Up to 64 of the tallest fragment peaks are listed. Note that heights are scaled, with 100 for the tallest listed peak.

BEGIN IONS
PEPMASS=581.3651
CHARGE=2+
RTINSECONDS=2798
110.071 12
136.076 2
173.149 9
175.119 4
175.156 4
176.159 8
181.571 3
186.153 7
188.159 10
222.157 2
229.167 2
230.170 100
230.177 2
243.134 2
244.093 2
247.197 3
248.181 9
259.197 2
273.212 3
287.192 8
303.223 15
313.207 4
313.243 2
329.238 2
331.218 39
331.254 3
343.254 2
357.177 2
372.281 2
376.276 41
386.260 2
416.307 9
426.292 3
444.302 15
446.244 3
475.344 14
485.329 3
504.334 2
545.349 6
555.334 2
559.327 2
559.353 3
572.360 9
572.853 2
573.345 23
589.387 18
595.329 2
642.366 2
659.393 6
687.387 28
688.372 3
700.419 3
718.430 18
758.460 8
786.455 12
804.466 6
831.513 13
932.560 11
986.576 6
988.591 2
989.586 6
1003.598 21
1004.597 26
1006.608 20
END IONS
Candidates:
1) (+229.16)-TLAGDVK(+229.16) 0.95
PTMs: a TMT 6/10/11-plex tag on the N-terminus and a TMT 6/10/11-plex tag on K7 | Formula: C46[13C]8H94N10[15N]2O15 | Precursor mass error: -1.2 ppm | Matched intensity: 59% | Bond coverage: 5 of 6 | Protein: AKT-interacting protein (Aktip, Q64362) | Position in protein: 22-28 | Taxon: Mus musculus | Measured neutral mass: 1160.716 Da
Ions assigned: [(230.170, "tag ion"), (376.276, "y1"), (331.218, "b1"), (687.387, "b5"), (573.345, "y3-17"), (718.430, "y5"), (444.302, "b2"), (303.223, "a1"), (475.344, "y2"), (831.513, "y6"), (786.455, "b6"), (416.307, "a2"), (572.360, "b4"), (758.460, "a6"), (659.393, "a5"), (426.292, "b2-18"), (700.419, "y5-18"), (357.177, "internal-LAGD"), (244.093, "internal-AGD"), (572.853, "precursor-17^2+")]

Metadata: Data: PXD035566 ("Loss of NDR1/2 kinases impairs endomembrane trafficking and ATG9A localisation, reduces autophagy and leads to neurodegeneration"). Derived from Mus musculus. Digestion: trypsin. Spectra were recorded on Orbitrap Eclipse using HCD fragmentation.